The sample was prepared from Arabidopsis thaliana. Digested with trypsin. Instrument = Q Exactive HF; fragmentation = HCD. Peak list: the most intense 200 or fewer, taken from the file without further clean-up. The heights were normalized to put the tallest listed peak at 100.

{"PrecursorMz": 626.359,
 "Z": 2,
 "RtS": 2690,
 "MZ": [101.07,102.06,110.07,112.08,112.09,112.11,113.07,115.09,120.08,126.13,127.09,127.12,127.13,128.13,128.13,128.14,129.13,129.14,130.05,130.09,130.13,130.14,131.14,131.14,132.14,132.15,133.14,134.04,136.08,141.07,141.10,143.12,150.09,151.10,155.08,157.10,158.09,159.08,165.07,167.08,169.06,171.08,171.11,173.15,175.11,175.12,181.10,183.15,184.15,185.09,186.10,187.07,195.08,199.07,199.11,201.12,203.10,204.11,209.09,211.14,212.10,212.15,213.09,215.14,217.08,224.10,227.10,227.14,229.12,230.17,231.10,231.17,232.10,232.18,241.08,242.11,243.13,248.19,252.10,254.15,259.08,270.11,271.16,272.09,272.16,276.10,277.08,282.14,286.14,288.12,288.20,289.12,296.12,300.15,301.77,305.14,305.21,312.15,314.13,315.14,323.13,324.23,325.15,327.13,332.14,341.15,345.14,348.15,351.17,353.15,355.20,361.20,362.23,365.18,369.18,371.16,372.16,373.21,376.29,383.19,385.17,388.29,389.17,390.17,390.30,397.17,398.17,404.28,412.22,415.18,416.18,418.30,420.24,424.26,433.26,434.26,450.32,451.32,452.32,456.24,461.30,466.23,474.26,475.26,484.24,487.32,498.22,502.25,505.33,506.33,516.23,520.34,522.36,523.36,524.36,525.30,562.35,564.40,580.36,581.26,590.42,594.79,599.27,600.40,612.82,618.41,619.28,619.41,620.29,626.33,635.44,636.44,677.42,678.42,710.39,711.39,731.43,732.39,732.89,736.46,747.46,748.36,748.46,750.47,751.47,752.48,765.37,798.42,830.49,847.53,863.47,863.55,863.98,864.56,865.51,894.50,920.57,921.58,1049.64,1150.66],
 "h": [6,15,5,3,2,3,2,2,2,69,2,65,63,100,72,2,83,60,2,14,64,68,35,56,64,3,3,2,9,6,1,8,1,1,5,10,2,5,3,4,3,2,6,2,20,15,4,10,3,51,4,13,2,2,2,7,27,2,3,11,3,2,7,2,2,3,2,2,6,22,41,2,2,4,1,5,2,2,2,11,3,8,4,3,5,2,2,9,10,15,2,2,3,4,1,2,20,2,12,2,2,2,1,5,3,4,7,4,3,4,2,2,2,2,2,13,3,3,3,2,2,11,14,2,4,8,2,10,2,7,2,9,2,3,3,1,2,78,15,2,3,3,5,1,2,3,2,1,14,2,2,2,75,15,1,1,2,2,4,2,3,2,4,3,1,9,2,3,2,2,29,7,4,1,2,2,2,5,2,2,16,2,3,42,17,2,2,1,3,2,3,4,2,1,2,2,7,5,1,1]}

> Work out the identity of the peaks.
y1+ = 451.32 | y2+ = 522.36 | y3+ = 635.44 | y4+ = 750.47 | y5+ = 863.55 | y6+ = 920.57 | y8+ = 1150.66 | b2+ = 203.10 | b3+ = 332.14 | b4+ = 389.17 | b5+ = 502.25 | y2-NH3+ = 505.33 | y3-NH3+ = 618.41 | b2-H2O+ = 185.09 | b3-H2O+ = 314.13 | b4-H2O+ = 371.16 | b5-H2O+ = 484.24 | b6-H2O+ = 599.27 | a2+ = 175.11 | a5+ = 474.26 | int. GI-CO = 143.12 | int. EG-CO = 159.08 | int. EG-H2O = 169.06 | int. GI = 171.11 | int. EG = 187.07 | int. ID-CO = 201.12 | int. TE-H2O = 213.09 | int. ID = 229.12 | int. TE = 231.10 | int. TEG-H2O = 270.11 | int. EGI-H2O = 282.14 | int. GID = 286.14 | int. TEG = 288.12 | int. EGI = 300.15 | int. EGID = 415.18 | immonium E = 102.06 | intact tag = 305.21 | tag reporter = 126.13 | tag reporter = 127.12 | tag reporter = 127.13 | tag reporter = 128.13 | tag reporter = 128.13 | tag reporter = 128.14 | tag reporter = 129.13 | tag reporter = 129.14 | tag reporter = 130.13 | tag reporter = 130.14 | tag reporter = 131.14 | tag reporter = 131.14 | tag reporter = 132.14 | tag reporter = 132.15 | tag reporter = 133.14 | b2-H2O+ isotope = 186.10 | b2+ isotope = 204.11 | int. TE isotope = 232.10 | int. TEG isotope = 289.12 | b3-H2O+ isotope = 315.14 | b4-H2O+ isotope = 372.16 | b4+ isotope = 390.17 | int. EGID isotope = 416.18 | y1+ isotope = 452.32 | a5+ isotope = 475.26 | y2-NH3+ isotope = 506.33 | y2+ isotope = 523.36 | y2+ 2nd isotope = 524.36 | y3-NH3+ isotope = 619.41 | y3+ isotope = 636.44 | y4+ isotope = 751.47 | y4+ 2nd isotope = 752.48 | y5+ isotope = 864.56 | y6+ isotope = 921.58

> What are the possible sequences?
{"TTEGIDLAK[TMTpro]": "high, 99%"}